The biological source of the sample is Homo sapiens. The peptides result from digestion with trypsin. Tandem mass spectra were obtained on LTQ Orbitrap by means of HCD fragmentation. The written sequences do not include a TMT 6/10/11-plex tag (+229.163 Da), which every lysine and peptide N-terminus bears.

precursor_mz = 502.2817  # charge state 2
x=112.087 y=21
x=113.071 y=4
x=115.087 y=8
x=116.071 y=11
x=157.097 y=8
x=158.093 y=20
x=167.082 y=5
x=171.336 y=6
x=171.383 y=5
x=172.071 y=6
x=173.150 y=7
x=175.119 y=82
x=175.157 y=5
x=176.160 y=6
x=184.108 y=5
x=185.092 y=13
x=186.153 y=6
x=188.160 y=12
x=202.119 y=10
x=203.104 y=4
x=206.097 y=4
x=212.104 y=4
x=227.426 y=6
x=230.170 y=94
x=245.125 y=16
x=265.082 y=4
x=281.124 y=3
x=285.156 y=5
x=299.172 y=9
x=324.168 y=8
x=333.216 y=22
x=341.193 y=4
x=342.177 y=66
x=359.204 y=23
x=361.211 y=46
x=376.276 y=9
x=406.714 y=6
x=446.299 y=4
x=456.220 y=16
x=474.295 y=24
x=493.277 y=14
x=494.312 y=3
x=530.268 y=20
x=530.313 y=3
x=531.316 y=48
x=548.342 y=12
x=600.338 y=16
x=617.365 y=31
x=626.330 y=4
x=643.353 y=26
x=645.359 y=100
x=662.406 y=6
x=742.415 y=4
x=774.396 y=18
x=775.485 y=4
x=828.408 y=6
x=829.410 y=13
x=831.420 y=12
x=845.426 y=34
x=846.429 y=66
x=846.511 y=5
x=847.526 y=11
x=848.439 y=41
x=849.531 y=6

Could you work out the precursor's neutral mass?
The neutral mass is 1002.549 Da, from (m/z − 1.00728) × 2.

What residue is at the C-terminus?
That is arginine (R).

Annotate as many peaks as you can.
- y1 +R, 175.119
- y3 +PS, 359.204
- y5 +GN, 530.268
- y6 +L, 643.353
- b1 +M, 361.211
- b2 +L, 474.295
- b3 +G, 531.316
- b4 +N, 645.359
- b5 +P, 742.415
- y1-NH3, 158.093
- y2-NH3, 245.125
- y3-H2O, 341.193
- y3-NH3, 342.177
- y4-NH3, 456.220
- y6-NH3, 626.330
- a1, 333.216
- a2, 446.299
- a4, 617.365
- parent-H2O^2, 493.277
- internal PS-CO, 157.097
- internal PS-H2O, 167.082
- internal GN, 172.071
- internal NP-CO, 184.108
- internal PS, 185.092
- internal NP, 212.104
- internal LGN, 285.156
- Imm-R-NH3, 112.087
- whole tag, 230.170

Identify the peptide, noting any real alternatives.
MLGNPSR
Certainty: 99%
Could also be: none close

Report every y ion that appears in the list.
y1, y3, y5 and y6.